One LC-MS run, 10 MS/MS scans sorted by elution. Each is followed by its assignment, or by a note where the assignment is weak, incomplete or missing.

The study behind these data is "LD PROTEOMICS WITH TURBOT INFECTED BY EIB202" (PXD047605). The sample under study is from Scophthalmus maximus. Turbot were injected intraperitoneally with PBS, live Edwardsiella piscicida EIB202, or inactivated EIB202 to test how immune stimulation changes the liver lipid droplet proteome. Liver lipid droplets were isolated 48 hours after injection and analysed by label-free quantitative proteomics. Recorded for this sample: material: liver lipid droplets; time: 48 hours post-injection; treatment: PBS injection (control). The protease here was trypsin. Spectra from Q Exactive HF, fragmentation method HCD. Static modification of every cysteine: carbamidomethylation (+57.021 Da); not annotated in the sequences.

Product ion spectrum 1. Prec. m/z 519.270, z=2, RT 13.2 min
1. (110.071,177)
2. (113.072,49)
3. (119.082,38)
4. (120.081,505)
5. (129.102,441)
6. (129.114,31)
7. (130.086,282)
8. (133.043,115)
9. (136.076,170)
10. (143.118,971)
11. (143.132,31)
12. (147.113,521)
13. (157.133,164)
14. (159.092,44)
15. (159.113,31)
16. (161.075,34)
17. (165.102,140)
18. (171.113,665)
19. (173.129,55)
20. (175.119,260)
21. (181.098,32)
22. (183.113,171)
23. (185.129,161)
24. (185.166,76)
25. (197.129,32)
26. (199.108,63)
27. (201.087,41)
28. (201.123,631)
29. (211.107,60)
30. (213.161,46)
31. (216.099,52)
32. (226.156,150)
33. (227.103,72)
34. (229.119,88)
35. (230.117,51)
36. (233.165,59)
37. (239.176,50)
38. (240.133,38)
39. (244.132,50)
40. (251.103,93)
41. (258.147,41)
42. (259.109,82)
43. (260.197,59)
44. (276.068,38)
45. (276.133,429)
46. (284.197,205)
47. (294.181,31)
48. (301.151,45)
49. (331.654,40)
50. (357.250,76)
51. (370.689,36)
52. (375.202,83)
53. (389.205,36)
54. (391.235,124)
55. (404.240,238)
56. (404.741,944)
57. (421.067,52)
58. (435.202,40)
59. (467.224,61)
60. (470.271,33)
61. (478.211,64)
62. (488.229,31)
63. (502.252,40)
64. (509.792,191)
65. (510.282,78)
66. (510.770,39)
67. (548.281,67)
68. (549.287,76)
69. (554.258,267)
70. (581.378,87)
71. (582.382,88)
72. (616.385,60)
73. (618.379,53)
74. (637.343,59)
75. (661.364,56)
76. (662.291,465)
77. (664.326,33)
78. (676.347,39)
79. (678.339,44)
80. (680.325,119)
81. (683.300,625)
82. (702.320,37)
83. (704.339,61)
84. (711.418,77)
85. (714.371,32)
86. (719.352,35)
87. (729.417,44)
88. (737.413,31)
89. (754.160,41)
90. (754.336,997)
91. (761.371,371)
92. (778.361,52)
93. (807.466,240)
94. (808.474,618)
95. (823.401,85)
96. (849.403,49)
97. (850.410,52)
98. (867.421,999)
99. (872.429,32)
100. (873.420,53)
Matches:
#1 AVLAESYER (moderate)
Peak assignments: 867.421 = y7, 754.336 = y6, 143.118 = a2, 171.113 = b2, 683.300 = y5, 554.258 = y4, 175.119 = y1, 284.197 = b3, 136.076 = imm(Y), 467.224 = y3, 850.410 = y7-H2O M+1, 849.403 = y7-H2O, 129.114 = imm(R)

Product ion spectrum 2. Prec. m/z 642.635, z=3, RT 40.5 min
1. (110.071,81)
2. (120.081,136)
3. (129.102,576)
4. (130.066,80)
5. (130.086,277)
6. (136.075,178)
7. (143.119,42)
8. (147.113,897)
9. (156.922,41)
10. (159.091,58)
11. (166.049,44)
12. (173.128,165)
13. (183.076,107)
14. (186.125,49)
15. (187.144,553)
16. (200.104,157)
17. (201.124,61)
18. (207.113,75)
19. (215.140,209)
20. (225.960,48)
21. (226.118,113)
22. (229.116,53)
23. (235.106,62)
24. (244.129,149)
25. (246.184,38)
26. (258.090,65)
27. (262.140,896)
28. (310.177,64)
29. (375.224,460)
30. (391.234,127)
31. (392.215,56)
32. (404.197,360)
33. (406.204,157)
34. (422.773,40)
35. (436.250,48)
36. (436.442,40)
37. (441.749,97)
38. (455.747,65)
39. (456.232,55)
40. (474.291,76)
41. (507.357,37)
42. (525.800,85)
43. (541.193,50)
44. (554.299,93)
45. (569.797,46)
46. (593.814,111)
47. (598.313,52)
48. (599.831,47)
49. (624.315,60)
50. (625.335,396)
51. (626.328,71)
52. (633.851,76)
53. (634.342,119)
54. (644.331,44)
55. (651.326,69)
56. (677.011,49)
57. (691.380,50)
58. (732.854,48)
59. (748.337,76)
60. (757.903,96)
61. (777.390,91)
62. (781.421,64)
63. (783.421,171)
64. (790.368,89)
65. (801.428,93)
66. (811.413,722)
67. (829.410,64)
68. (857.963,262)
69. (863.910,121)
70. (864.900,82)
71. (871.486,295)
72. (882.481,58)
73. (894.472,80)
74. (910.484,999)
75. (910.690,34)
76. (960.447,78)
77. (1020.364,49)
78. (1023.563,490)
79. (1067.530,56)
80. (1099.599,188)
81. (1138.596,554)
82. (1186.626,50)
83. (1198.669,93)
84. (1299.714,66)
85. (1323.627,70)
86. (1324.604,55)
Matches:
#1 AQFDYDPTKDDLIPCK (high)
PTMs: only the fixed ones
Elemental formula: C85H128N20O29S
Bonds covered: 7 of 15
Peak assignments: 147.113 = y1, 129.102 = y1-H2O, 404.197 = y3, 130.086 = y1-NH3, 136.075 = imm(Y), 200.104 = b2, 120.081 = imm(F), 863.910 = y14^2+, 593.814 = y10^2+, 183.076 = b2-NH3, 790.368 = y13^2+, 651.326 = y11^2+, 1186.626 = y10, 732.854 = y12^2+

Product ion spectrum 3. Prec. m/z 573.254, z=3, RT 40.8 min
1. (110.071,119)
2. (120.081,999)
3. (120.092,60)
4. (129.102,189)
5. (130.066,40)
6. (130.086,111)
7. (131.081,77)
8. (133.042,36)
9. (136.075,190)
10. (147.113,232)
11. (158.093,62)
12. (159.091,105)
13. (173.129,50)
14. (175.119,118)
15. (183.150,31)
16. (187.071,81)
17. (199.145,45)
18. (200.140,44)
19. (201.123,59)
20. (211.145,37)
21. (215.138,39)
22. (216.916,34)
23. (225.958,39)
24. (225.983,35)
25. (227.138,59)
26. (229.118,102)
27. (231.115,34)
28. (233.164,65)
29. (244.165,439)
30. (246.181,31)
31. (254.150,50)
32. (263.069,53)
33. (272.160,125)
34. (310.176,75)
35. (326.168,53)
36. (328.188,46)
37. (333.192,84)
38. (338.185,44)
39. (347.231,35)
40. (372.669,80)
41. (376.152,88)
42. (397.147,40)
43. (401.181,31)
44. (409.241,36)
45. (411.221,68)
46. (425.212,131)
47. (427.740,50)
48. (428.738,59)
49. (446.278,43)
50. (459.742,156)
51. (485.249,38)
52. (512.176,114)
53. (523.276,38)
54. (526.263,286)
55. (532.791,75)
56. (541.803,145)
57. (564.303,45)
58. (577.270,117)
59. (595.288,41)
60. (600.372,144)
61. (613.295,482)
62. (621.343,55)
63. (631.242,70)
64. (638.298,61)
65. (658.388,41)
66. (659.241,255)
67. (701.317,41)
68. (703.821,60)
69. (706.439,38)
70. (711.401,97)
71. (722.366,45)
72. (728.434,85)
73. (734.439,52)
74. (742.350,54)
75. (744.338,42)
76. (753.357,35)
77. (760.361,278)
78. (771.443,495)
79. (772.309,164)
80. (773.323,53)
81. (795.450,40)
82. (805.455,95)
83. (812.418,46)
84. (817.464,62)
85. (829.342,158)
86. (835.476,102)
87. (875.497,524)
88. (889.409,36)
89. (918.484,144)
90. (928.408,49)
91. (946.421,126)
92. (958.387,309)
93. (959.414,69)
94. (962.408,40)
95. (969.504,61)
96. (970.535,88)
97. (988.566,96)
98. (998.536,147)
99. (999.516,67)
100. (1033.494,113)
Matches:
#1 DGSHDFIGEFSTSYR (very high)
PTMs: none
Elemental formula: C75H104N20O27
Bonds covered: 11 of 14
Peak assignments: 120.081 = imm(F), 613.295 = y5, 958.387 = b9, 526.263 = y4, 760.361 = y6, 659.241 = b6, 136.075 = imm(Y), 772.309 = b14^2+, 829.342 = b8, 425.212 = y3, 946.421 = y8, 110.071 = imm(H), 175.119 = y1, 512.176 = b5, 631.242 = a6, 158.093 = y1-NH3, 742.350 = y6-H2O, 928.408 = y8-H2O, 338.185 = y2, 595.288 = y5-H2O, 397.147 = b4, 889.409 = y7
Probably co-isolated: LDM(+15.99)PEVLWK/2 at m/z 573.80, with 147.113 = y1, 229.118 = b2, 333.192 = y2, 376.152 = b3, 446.278 = y3, 701.317 = b6, 771.443 = y6

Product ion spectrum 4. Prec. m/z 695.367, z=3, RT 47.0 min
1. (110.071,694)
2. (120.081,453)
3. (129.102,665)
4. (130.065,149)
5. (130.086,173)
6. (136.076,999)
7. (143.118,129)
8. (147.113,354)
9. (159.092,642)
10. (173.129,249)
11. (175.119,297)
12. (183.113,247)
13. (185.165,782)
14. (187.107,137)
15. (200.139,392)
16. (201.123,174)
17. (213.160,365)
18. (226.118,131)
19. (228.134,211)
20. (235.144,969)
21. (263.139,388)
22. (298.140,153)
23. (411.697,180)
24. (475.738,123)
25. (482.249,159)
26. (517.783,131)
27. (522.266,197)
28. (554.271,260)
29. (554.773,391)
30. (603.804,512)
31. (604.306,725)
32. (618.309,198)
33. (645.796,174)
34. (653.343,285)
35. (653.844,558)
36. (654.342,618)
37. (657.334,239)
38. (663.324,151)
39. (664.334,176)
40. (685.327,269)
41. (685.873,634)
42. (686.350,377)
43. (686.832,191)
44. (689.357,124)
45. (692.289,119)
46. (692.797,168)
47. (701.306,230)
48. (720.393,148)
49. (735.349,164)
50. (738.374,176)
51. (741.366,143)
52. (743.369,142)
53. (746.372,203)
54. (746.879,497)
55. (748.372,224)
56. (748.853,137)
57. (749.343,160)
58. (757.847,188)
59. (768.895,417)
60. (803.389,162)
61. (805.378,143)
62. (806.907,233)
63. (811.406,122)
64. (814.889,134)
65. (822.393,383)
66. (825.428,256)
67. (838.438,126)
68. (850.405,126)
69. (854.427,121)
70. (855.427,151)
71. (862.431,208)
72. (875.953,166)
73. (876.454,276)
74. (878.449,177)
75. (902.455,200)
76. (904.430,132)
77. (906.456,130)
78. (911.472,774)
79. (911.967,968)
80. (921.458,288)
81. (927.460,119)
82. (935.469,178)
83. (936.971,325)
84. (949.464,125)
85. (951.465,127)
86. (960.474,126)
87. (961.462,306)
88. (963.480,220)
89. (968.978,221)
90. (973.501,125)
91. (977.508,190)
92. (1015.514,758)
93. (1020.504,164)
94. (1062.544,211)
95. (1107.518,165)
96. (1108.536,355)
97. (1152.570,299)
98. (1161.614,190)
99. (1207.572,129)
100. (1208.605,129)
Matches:
#1 YVATLGVEVHPLMFHTNR (high)
PTMs: none
Elemental formula: C95H146N26O25S
Bonds covered: 8 of 17
Peak assignments: 136.076 = imm(Y), 235.144 = a2, 911.967 = y16^2+ M+1, 911.472 = y16^2+, 1015.514 = y8, 110.071 = imm(H), 120.081 = imm(F), 768.895 = y13^2+, 263.139 = b2, 1152.570 = y9, 175.119 = y1, 876.454 = y15^2+ M+1, 825.428 = y14^2+, 902.455 = y16-H2O^2+, 875.953 = y15^2+, 805.378 = y6, 689.357 = precursor-H2O^3+

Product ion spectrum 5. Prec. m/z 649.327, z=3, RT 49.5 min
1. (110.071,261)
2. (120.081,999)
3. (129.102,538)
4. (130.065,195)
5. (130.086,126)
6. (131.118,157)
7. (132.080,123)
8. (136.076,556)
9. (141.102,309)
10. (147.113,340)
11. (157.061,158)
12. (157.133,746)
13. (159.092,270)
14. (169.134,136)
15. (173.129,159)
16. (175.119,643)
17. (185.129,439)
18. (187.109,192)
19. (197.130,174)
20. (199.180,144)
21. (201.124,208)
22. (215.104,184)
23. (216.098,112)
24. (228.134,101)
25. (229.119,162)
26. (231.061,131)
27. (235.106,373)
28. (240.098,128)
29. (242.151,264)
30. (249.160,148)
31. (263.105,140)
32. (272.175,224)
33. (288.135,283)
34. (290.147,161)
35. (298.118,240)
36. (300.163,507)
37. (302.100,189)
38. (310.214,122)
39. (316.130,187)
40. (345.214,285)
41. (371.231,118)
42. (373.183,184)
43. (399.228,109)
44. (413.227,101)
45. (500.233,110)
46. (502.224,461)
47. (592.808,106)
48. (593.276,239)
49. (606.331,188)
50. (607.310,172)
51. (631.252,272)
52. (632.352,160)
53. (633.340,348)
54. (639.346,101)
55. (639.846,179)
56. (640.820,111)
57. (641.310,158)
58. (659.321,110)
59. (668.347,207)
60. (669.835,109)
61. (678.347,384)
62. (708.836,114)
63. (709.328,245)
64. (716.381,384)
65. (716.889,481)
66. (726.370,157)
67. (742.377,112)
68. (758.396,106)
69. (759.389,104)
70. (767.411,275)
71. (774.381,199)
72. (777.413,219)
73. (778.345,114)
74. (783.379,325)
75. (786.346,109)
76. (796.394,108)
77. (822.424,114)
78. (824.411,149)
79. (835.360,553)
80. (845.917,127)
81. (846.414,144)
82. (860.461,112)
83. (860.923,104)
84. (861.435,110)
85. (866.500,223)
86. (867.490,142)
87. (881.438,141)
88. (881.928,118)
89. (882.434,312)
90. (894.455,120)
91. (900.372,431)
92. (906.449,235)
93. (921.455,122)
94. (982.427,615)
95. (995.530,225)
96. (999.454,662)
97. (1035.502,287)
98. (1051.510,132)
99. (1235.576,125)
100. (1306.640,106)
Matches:
#1 ALDVIQAGQEYVEHM(+15.99)VK (high)
PTMs: oxidation on M15
Elemental formula: C85H136N22O28S
Bonds covered: 7 of 16
Peak assignments: 157.133 = a2, 136.076 = imm(Y), 129.102 = y1-H2O, 185.129 = b2, 147.113 = y1, 110.071 = imm(H), 709.328 = y12-NH3^2+, 774.381 = y13^2+, 641.310 = y5-H2O, 881.438 = y15^2+, 130.086 = y1-NH3, 1235.576 = y10, 921.455 = y7, 371.231 = a4, 708.836 = y12-H2O^2+, 659.321 = y5, 399.228 = b4, 758.396 = y6

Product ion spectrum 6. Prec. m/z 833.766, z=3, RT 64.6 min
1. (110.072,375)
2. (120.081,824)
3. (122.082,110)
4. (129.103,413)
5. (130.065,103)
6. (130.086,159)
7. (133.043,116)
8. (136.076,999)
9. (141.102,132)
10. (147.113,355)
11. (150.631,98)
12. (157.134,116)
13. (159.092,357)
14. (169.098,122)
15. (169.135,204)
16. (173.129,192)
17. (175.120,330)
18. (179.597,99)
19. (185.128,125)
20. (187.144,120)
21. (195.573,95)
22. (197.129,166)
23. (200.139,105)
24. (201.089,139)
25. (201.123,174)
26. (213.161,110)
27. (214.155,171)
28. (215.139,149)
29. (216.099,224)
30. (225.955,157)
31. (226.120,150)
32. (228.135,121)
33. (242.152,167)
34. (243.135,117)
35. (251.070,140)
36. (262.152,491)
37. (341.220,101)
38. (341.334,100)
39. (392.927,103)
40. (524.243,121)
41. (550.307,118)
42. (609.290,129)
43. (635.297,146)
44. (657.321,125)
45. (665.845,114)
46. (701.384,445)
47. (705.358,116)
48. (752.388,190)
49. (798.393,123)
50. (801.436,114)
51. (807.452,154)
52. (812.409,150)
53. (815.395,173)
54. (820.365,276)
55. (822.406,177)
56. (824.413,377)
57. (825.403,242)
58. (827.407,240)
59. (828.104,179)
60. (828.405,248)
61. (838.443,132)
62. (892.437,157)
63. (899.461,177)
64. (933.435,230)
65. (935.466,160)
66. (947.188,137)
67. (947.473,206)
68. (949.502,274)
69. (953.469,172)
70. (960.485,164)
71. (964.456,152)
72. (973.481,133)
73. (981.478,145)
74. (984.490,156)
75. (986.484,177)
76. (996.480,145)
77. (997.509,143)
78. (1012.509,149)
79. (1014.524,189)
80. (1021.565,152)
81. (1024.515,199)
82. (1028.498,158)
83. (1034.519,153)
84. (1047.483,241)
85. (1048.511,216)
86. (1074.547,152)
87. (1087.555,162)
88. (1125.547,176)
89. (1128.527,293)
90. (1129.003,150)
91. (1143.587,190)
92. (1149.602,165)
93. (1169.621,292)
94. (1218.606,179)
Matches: unassigned

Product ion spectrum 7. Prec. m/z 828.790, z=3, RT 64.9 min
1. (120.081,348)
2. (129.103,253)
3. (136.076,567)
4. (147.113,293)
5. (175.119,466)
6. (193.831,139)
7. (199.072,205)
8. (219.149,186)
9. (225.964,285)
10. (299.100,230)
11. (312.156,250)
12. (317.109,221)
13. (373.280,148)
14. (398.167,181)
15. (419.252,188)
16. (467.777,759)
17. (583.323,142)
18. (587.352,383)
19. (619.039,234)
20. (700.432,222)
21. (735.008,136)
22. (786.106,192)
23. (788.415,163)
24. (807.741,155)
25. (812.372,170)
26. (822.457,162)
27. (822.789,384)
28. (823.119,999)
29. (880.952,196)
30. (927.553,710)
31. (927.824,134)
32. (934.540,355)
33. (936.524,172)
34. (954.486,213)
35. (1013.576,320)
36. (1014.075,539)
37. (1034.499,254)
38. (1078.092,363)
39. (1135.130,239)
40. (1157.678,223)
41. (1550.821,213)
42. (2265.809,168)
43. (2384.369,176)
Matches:
#1 ESLEGDPLRPILTEPHLLALDR (high)
PTMs: none
Elemental formula: C110H182N30O35
Bonds covered: 8 of 21
Peak assignments: 823.119 = precursor-NH3^3+, 467.777 = y8^2+, 927.553 = y16^2+, 1014.075 = y18^2+ M+1, 175.119 = y1, 822.789 = precursor-H2O^3+, 587.352 = y5, 1078.092 = y19^2+, 934.540 = y8, 1013.576 = y18^2+, 312.156 = b3-H2O, 700.432 = y6, 1550.821 = b14, 199.072 = b2-H2O, 419.252 = y7^2+

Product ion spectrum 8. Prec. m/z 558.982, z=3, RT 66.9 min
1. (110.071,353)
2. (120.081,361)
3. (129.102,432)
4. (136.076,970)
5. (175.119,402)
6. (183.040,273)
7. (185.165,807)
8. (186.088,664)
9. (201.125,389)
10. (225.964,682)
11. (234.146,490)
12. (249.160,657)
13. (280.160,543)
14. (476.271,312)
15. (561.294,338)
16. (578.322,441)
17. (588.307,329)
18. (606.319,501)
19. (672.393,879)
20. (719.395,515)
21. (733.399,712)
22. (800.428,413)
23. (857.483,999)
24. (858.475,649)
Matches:
#1 LYESLLVGQLPDISK (high)
PTMs: none
Elemental formula: C77H127N17O24
Bonds covered: 6 of 14
Peak assignments: 857.483 = y8, 136.076 = imm(Y), 672.393 = y6, 186.088 = internal GQ, 249.160 = a2, 280.160 = y5^2+, 719.395 = b6, 606.319 = b5, 234.146 = y2, 578.322 = a5, 129.102 = y1-H2O, 201.125 = internal SL, 588.307 = b5-H2O

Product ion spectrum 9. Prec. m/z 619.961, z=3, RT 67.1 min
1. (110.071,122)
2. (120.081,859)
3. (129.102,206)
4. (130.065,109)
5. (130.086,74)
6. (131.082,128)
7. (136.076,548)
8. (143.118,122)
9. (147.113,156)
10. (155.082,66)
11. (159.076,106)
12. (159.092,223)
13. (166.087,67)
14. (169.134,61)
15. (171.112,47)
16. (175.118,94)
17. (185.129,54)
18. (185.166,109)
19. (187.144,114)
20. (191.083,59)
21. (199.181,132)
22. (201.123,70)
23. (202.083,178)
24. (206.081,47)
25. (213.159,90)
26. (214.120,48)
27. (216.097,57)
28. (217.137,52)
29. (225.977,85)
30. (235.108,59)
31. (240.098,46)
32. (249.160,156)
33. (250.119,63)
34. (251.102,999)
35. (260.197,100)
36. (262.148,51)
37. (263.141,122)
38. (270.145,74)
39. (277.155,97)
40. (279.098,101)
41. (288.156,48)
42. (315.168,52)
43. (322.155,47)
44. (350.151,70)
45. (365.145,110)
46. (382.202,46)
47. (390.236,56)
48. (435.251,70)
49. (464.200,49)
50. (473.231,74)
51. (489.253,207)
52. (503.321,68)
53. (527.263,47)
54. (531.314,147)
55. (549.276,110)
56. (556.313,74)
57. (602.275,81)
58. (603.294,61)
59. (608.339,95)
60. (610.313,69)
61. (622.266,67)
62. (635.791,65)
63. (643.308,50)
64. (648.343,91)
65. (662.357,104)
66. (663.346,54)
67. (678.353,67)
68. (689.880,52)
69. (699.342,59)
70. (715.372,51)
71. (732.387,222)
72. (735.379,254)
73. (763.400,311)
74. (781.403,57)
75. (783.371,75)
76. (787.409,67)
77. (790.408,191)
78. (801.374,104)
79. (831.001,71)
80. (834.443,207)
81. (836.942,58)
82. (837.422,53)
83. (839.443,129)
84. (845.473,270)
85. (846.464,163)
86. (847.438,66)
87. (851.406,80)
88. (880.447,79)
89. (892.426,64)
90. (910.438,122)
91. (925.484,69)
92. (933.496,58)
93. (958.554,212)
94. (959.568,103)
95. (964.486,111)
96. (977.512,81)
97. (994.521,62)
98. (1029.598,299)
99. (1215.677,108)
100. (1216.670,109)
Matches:
#1 SATNVEQAFM(+15.99)TMAAEIK (high)
PTMs: oxidation on M10
Elemental formula: C78H128N20O28S2
Bonds covered: 10 of 16
Peak assignments: 120.081 = imm(F), 763.400 = y7, 129.102 = y1-H2O, 147.113 = y1, 531.314 = y5, 131.082 = a2, 910.438 = y8, 159.076 = b2, 662.357 = y6, 801.374 = b8, 260.197 = y2, 602.275 = b6, 783.371 = b8-H2O, 473.231 = b5, 130.086 = y1-NH3, 892.426 = y8-H2O, 315.168 = internal TNV, 382.202 = y7^2+
Probably co-isolated: DYSNYWAIINDLKDK/3 at m/z 619.97, with 279.098 = b2, 390.236 = y3, 503.321 = y4, 732.387 = y6, 845.473 = y7, 958.554 = y8, 1029.598 = y9, 1215.677 = y10

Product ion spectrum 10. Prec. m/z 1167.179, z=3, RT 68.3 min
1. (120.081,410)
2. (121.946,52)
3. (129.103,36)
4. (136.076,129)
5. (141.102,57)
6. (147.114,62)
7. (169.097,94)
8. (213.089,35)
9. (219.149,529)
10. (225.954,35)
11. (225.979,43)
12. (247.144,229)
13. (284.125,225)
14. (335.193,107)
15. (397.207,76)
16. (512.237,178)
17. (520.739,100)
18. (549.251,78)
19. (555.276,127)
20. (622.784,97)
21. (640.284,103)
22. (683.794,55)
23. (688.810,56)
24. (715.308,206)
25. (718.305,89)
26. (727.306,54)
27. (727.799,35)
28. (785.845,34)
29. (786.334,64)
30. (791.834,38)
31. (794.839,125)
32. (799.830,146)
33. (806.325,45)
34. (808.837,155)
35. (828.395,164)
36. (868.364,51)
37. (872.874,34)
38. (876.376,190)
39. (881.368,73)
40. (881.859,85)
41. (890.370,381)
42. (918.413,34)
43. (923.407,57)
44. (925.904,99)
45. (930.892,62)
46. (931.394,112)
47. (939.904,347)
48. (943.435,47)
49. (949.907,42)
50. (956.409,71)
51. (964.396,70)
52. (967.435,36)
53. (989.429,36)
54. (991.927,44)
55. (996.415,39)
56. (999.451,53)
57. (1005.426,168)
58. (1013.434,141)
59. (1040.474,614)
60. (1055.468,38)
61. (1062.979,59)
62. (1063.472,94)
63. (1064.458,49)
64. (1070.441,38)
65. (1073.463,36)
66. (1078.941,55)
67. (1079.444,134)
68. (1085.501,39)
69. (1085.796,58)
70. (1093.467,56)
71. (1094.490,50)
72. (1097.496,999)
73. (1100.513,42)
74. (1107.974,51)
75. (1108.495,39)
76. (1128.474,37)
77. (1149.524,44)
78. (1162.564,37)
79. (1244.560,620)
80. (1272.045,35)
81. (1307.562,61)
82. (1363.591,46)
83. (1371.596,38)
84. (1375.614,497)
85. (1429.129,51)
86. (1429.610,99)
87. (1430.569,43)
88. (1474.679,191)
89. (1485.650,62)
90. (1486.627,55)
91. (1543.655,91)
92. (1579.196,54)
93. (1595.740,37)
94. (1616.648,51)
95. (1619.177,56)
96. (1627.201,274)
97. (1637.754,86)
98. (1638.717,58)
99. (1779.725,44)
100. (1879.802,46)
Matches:
#1 VFPADLDQANMHGESSYYVMFGPDICGYSTK (very high)
PTMs: only the fixed ones
Elemental formula: C155H223N37O50S3
Bonds covered: 17 of 30
Peak assignments: 1097.496 = y10, 1244.560 = y11, 1040.474 = y9, 219.149 = a2, 1375.614 = y12, 120.081 = imm(F), 1627.201 = y29^2+, 247.144 = b2, 284.125 = internal PAD, 715.308 = y6, 1474.679 = y13, 512.237 = internal PADLD, 828.395 = y7, 1013.434 = b18^2+, 136.076 = imm(Y), 555.276 = y5, 335.193 = y3, 520.739 = y9^2+, 622.784 = y11^2+, 169.097 = internal PA, 1063.472 = b19^2+ M+1, 1637.754 = y14, 549.251 = y10^2+, 397.207 = internal PADL, 1485.650 = y26^2+, 147.114 = y1, 1307.562 = y23^2+, 1062.979 = b19^2+, 923.407 = b17-NH3^2+, 141.102 = internal PA-CO, 943.435 = y8, 1371.596 = y24^2+, 1128.474 = b20^2+, 129.103 = y1-H2O, 213.089 = internal PD, 1272.045 = y22^2+